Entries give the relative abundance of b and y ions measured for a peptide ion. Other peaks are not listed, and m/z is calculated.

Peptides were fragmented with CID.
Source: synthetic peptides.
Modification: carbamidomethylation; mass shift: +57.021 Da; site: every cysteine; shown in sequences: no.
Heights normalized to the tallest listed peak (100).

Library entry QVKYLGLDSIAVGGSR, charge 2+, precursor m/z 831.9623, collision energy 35
262.151 : 10 y2+
319.172 : 3 y3+
356.229 : 11 b3+
376.194 : 16 y4+
431.225 : 13 y9++
459.258 : 8 b8++
475.262 : 12 y5+
516.278 : 13 y11++
519.293 : 11 b4+
546.299 : 28 y6+
559.316 : 10 b10++
632.377 : 29 b5+
644.369 : 67 b12++
654.351 : 16 y13++
659.383 : 31 y7+
689.398 : 22 b6+
701.390 : 75 b14++
718.399 : 100 y14++
746.416 : 79 y8+
802.482 : 39 b7+
861.442 : 40 y9+
917.509 : 27 b8+
974.527 : 18 y10+
1004.541 : 15 b9+
1031.548 : 67 y11+
1117.625 : 18 b10+
1144.632 : 38 y12+
1188.662 : 12 b11+
1287.731 : 10 b12+
1307.695 : 21 y13+
1344.752 : 5 b13+
1401.774 : 6 b14+
1435.790 : 5 y14+
1488.806 : 8 b15+
1534.859 : 6 y15+

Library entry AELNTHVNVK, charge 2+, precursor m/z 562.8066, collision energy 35
201.087 : 10 b2+
246.181 : 4 y2+
298.679 : 1 y5++
314.171 : 5 b3+
349.203 : 2 y6++
360.224 : 18 y3+
383.198 : 1 b7++
406.225 : 10 y7++
428.214 : 3 b4+
440.220 : 1 b8++
459.293 : 18 y4+
462.767 : 100 y8++
489.754 : 1 b9++
527.288 : 9 y9++
529.262 : 5 b5+
596.352 : 23 y5+
666.321 : 10 b6+
697.399 : 25 y6+
765.389 : 17 b7+
811.442 : 34 y7+
879.432 : 8 b8+
924.526 : 21 y8+
978.500 : 21 b9+
1053.569 : 1 y9+

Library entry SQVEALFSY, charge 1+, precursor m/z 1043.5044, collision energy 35
315.166 : 1 b3+
416.182 : 2 y3+
444.209 : 2 b4+
515.246 : 11 b5+
529.266 : 3 y4+
600.303 : 11 y5+
628.330 : 44 b6+
729.345 : 7 y6+
775.398 : 100 b7+
828.414 : 4 y7+
862.430 : 83 b8+

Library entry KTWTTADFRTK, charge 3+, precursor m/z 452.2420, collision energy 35
147.113 : 1 y1+
230.150 : 2 b2+
248.160 : 1 y2+
276.169 : 100 y4++
333.682 : 8 y5++
345.184 : 1 b6++
369.201 : 6 y6++
402.698 : 1 b7++
404.262 : 3 y3+
416.229 : 1 b3+
419.725 : 3 y7++
470.248 : 7 y8++
476.232 : 1 b8++
517.277 : 2 b4+
551.330 : 10 y4+
554.283 : 6 b9++
563.288 : 29 y9++
604.807 : 12 b10++
613.812 : 98 y10++
618.325 : 15 b5+
666.357 : 13 y5+
689.362 : 2 b6+
737.394 : 5 y6+
804.389 : 15 b7+
838.442 : 3 y7+
939.489 : 3 y8+
951.457 : 1 b8+
1107.558 : 1 b9+
1125.569 : 1 y9+

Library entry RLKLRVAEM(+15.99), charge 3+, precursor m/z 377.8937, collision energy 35
166.053 : 16 y1+
199.647 : 1 b3++
256.189 : 1 b4++
270.192 : 4 b2+
295.096 : 1 y2+
311.155 : 1 y5++
334.240 : 5 b5++
366.133 : 9 y3+
367.697 : 1 y6++
383.774 : 1 b6++
398.287 : 2 b3+
419.293 : 20 b7++
431.744 : 1 y7++
465.201 : 1 y4+
483.814 : 100 b8++
488.286 : 1 y8++
511.371 : 1 b4+
621.302 : 1 y5+
667.473 : 1 b5+
734.387 : 1 y6+
837.578 : 1 b7+
862.482 : 1 y7+

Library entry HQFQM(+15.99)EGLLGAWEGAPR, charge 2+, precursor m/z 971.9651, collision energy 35
272.172 : 2 y2+
343.209 : 2 y3+
400.230 : 28 y4+
413.193 : 8 b3+
422.209 : 1 y8++
494.221 : 1 b8++
529.273 : 17 y5+
535.293 : 1 y10++
541.252 : 13 b4+
563.804 : 1 y11++
579.274 : 1 b10++
688.287 : 12 b5+
715.352 : 37 y6+
772.354 : 4 b13++
786.389 : 22 y7+
817.330 : 18 b6+
836.383 : 1 b15++
839.406 : 2 y15++
843.411 : 100 y8+
874.351 : 6 b7+
903.436 : 12 y16++
956.495 : 50 y9+
987.435 : 13 b8+
1069.579 : 11 y10+
1100.519 : 35 b9+
1126.600 : 52 y11+
1157.541 : 9 b10+
1228.578 : 20 b11+
1255.643 : 25 y12+
1402.678 : 12 y13+
1414.657 : 10 b12+
1530.737 : 16 y14+
1543.700 : 15 b13+
1600.721 : 3 b14+
1671.758 : 13 b15+
1677.805 : 52 y15+
1768.811 : 2 b16+
1805.864 : 2 y16+

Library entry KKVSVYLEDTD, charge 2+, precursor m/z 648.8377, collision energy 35
235.092 : 30 y2+
257.197 : 7 b2+
350.119 : 13 y3+
353.218 : 3 b6++
356.266 : 17 b3+
409.760 : 4 b7++
443.298 : 32 b4+
474.282 : 9 b8++
479.162 : 16 y4+
531.795 : 75 b9++
542.366 : 88 b5+
582.319 : 100 b10++
592.246 : 35 y5+
705.429 : 62 b6+
755.309 : 57 y6+
818.513 : 85 b7+
854.378 : 7 y7+
941.410 : 9 y8+
947.556 : 80 b8+
1040.478 : 8 y9+
1062.583 : 93 b9+
1163.631 : 3 b10+
1168.573 : 15 y10+

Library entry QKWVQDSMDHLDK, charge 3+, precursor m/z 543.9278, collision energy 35
188.116 : 1 y3++
222.124 : 10 b3++
256.645 : 10 y4++
257.161 : 10 b2+
262.140 : 12 y2+
314.158 : 5 y5++
335.687 : 1 b5++
375.224 : 8 y3+
379.679 : 7 y6++
393.201 : 1 b6++
423.195 : 71 y7++
436.717 : 2 b7++
443.240 : 13 b3+
480.708 : 13 y8++
502.237 : 2 b8++
512.283 : 28 y4+
542.309 : 2 b4+
544.737 : 3 y9++
594.272 : 28 y10++
627.310 : 32 y5+
628.280 : 12 b10++
670.367 : 4 b5+
684.822 : 6 b11++
687.311 : 100 y11++
742.335 : 34 b12++
751.359 : 10 y12++
758.350 : 21 y6+
785.394 : 4 b6+
845.382 : 14 y7+
872.426 : 1 b7+
960.409 : 14 y8+
1003.467 : 1 b8+
1088.468 : 3 y9+
1118.494 : 1 b9+
1187.536 : 1 y10+
1255.552 : 1 b10+
1368.636 : 1 b11+

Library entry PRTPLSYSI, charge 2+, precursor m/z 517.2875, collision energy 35
219.134 : 41 y2+
254.161 : 7 b2+
283.176 : 1 b5++
326.692 : 4 b6++
355.209 : 8 b3+
382.197 : 11 y3+
408.224 : 21 b7++
451.740 : 100 b8++
469.229 : 7 y4+
565.346 : 38 b5+
582.313 : 1 y5+
652.378 : 39 b6+
679.366 : 8 y6+
780.414 : 7 y7+
815.441 : 84 b7+
902.473 : 26 b8+
936.515 : 1 y8+

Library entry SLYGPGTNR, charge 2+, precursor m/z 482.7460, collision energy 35
175.119 : 2 y1+
201.123 : 15 b2+
224.119 : 1 y4++
272.646 : 12 y5++
289.162 : 2 y2+
301.156 : 1 y6++
364.187 : 15 b3+
382.688 : 100 y7++
390.210 : 2 y3+
421.208 : 14 b4+
439.230 : 2 y8++
447.231 : 2 y4+
518.261 : 1 b5+
544.284 : 32 y5+
575.282 : 1 b6+
601.305 : 45 y6+
676.330 : 1 b7+
764.369 : 47 y7+
790.373 : 1 b8+
877.453 : 1 y8+

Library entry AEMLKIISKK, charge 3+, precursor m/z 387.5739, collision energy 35
138.108 : 1 y2++
147.113 : 2 y1+
181.624 : 1 y3++
201.087 : 20 b2+
238.166 : 2 y4++
275.208 : 1 y2+
287.157 : 2 b5++
294.708 : 4 y5++
332.127 : 2 b3+
358.755 : 4 y6++
362.240 : 11 y3+
400.241 : 1 b7++
415.297 : 9 y7++
445.212 : 2 b4+
475.324 : 7 y4+
480.817 : 100 y8++
507.804 : 1 b9++
545.339 : 19 y9++
573.307 : 2 b5+
588.408 : 3 y5+
686.391 : 5 b6+
716.503 : 1 y6+
799.475 : 1 b7+
829.587 : 1 y7+
886.507 : 1 b8+